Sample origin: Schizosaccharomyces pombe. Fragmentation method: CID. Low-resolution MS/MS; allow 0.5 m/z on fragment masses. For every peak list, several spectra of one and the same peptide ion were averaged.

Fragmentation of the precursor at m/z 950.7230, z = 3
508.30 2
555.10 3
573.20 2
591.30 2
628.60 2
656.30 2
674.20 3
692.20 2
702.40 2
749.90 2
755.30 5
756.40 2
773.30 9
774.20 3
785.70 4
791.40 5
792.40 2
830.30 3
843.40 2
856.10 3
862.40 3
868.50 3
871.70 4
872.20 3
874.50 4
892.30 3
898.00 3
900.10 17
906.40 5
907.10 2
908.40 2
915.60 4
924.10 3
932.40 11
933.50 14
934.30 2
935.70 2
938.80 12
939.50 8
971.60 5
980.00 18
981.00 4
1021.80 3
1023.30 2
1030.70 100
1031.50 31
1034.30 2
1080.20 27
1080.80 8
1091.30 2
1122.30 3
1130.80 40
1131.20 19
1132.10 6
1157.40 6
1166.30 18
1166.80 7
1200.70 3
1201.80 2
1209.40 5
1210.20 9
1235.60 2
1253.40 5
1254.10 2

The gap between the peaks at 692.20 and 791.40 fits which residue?
The gap equals 99.20 and corresponds to valine (V), which has a residue mass of 99.07.

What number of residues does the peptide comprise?
The peptide is 26 residues long.

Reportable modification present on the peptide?
Yes, the peptide is modified: carbamidomethylation on C10.

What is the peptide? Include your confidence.
DDDSSATVTC(+57.02)GGDANEFNEYGHLGYR, probability 0.99

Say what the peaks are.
[(508.30, "y4"), (573.20, "b6-18"), (591.30, "b6"), (692.20, "b7"), (702.40, "y6"), (773.30, "b8-18"), (774.20, "b8-18 13C"), (791.40, "b8"), (792.40, "b8 13C"), (892.30, "b9"), (900.10, "y16^2"), (980.00, "y17^2"), (1030.70, "y18^2"), (1080.20, "y19^2"), (1130.80, "y20^2"), (1166.30, "y21^2 or b12")]